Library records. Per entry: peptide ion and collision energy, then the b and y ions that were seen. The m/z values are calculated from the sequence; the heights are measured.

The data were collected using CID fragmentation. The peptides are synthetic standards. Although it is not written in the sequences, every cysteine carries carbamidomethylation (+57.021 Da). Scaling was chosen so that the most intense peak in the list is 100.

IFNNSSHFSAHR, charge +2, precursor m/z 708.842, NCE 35
    261.160 : 7 <b2>
    312.178 : 15 <y2>
    375.203 : 5 <b3>
    377.691 : 2 <y6++>
    383.215 : 15 <y3>
    421.207 : 2 <y7++>
    464.723 : 3 <y8++>
    470.247 : 55 <y4>
    474.222 : 2 <b8++>
    489.246 : 6 <b4>
    521.744 : 13 <y9++>
    553.257 : 1 <b10++>
    576.278 : 8 <b5>
    578.766 : 100 <y10++>
    617.315 : 58 <y5>
    621.786 : 3 <b11++>
    652.300 : 71 <y11++>
    663.310 : 6 <b6>
    754.374 : 48 <y6>
    800.369 : 25 <b7>
    841.406 : 49 <y7>
    928.438 : 44 <y8>
    947.437 : 34 <b8>
    1034.469 : 11 <b9>
    1042.481 : 23 <y9>
    1105.506 : 16 <b10>
    1156.524 : 27 <y10>
    1242.565 : 29 <b11>

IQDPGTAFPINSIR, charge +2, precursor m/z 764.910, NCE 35
    242.150 : 8 <b2>
    288.203 : 2 <y2>
    357.177 : 29 <b3>
    375.235 : 3 <y3>
    423.745 : 2 <y7++>
    489.278 : 8 <y4>
    511.251 : 2 <b5>
    586.825 : 61 <y11++>
    602.362 : 2 <y5>
    612.299 : 17 <b6>
    644.338 : 63 <y12++>
    683.336 : 46 <b7>
    699.415 : 100 <y6>
    708.367 : 9 <y13++>
    830.404 : 71 <b8>
    846.483 : 67 <y7>
    917.520 : 28 <y8>
    1018.568 : 6 <y9>
    1040.541 : 6 <b10>
    1075.589 : 5 <y10>
    1154.584 : 8 <b11>
    1172.642 : 99 <y11>
    1241.616 : 1 <b12>
    1287.669 : 47 <y12>
    1354.700 : 4 <b13>

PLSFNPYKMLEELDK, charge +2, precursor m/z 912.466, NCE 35
    262.140 : 3 <y2>
    298.176 : 5 <b3>
    375.224 : 10 <y3>
    445.245 : 4 <b4>
    503.268 : 2 <y8++>
    504.266 : 16 <y4>
    559.287 : 13 <b5>
    596.315 : 2 <b10++>
    633.309 : 18 <y5>
    656.340 : 2 <b6>
    660.836 : 1 <b11++>
    690.347 : 8 <y11++>
    725.358 : 7 <b12++>
    746.393 : 15 <y6>
    763.882 : 8 <y12++>
    781.900 : 5 <b13++>
    807.398 : 57 <y13++>
    819.404 : 5 <b7>
    839.413 : 24 <b14++>
    863.940 : 11 <y14++>
    877.434 : 27 <y7>
    947.499 : 9 <b8>
    1005.529 : 17 <y8>
    1078.539 : 7 <b9>
    1168.592 : 7 <y9>
    1191.623 : 18 <b10>
    1265.645 : 100 <y10>
    1320.666 : 23 <b11>
    1379.688 : 28 <y11>
    1449.708 : 15 <b12>
    1526.756 : 9 <y12>
    1562.792 : 12 <b13>
    1613.788 : 10 <y13>
    1677.819 : 12 <b14>

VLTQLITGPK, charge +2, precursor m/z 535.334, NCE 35
    213.160 : 22 <b2>
    244.166 : 3 <y2>
    301.187 : 24 <y3>
    314.207 : 7 <b3>
    402.235 : 20 <y4>
    429.258 : 42 <y8++>
    442.266 : 4 <b4>
    485.800 : 5 <y9++>
    515.319 : 20 <y5>
    555.350 : 10 <b5>
    628.403 : 16 <y6>
    668.434 : 12 <b6>
    756.461 : 17 <y7>
    769.482 : 13 <b7>
    826.503 : 4 <b8>
    857.509 : 100 <y8>
    970.593 : 2 <y9>